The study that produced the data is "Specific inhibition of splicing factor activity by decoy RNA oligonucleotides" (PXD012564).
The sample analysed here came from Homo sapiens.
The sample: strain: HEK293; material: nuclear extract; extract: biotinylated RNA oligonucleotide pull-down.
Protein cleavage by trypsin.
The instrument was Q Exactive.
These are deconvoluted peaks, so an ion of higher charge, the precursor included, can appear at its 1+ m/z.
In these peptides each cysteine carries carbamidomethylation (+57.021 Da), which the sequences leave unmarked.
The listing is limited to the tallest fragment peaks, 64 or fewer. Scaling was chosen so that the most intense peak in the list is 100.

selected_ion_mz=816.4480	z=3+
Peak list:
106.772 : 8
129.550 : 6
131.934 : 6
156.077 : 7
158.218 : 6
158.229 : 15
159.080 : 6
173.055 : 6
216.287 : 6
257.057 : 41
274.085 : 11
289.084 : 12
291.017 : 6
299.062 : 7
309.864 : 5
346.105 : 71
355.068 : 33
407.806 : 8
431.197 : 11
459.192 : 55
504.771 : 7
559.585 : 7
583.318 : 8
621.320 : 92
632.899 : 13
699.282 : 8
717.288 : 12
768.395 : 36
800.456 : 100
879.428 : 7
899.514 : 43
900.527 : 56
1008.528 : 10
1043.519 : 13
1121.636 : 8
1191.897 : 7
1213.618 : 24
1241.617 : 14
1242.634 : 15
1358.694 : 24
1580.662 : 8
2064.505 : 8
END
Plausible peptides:
* LIKEPAPDSGLLGLFQGQNSLLH (confidence 90%)
PTMs: none
Elemental formula: C111H179N29O33
Mass error: +0.1 ppm
Matched intensity: 14%
Cleavages seen: 7 of 22
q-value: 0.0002
From protein: Isochorismatase domain-containing protein 2 (ISOC2, Q96AB3)
Position in protein: 183-205
Species: Homo sapiens
Observed mass: 2446.322 Da
Residues the ladder does not order: L1-G10, G13-L14, F15-Q16, G17-Q18, N19-L22
Annotated peaks:
y7+: 768.395
y11+: 1213.618
y9+: 1043.519
b10+: 1008.528
y5+: 583.318
b11+: 1121.636
y1+: 156.077
y8-NH3+: 879.428
b10++: 504.771